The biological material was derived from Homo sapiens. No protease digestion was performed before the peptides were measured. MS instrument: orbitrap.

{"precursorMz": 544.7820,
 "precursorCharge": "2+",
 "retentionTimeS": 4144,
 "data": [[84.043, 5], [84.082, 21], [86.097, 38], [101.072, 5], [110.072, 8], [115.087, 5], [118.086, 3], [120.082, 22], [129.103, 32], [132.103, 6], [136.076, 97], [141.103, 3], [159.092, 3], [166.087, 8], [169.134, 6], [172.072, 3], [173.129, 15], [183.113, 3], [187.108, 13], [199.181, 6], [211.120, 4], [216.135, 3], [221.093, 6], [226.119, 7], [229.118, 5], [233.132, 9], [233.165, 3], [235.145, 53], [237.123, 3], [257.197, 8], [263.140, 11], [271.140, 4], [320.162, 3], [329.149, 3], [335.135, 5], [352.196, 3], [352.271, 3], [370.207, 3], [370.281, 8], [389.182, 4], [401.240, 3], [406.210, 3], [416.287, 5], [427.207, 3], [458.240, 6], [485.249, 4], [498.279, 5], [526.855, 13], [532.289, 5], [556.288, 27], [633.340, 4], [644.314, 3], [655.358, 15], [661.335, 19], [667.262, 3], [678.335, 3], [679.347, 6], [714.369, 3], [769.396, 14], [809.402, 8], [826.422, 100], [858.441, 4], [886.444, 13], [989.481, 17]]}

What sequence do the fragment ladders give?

A neutral mass of 1087.549 Da follows from the precursor at m/z 544.7820 with charge 2+.

The y-ion series, read from the C-terminus, with a start of 19.018 (water plus a proton):
y1 166.087: +147.069 = F
y2 329.149: +163.062 = Y
y3 485.249: +156.100 = R
y4 556.288: +71.039 = A
y5 655.358: +99.070 = V
y6 769.396: +114.038 = N
y7 826.422: +57.026 = G
y8 989.481: +163.059 = Y
Whole peptide (MH+) minus the last y ion: 99.08 = V

The b series is read from the N-terminus and starts from a proton (1.007):
b2 263.140: +262.133 = possibly V + Y
b3 320.162: +57.022 = G

The match is VYGNVARYF (calculated mass 1087.545 Da).

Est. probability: 0.99
Fragment matches: 826.422 y7, 136.076 imm(Y), 235.145 a2, 556.288 y4, 120.082 imm(F), 989.481 y8, 655.358 y5, 769.396 y6, 263.140 b2, 809.402 y7-NH3, 166.087 y1, 221.093 internal YG, 335.135 internal YGN, 485.249 y3, 271.140 internal GNV, 329.149 y2, 320.162 b3, 172.072 internal GN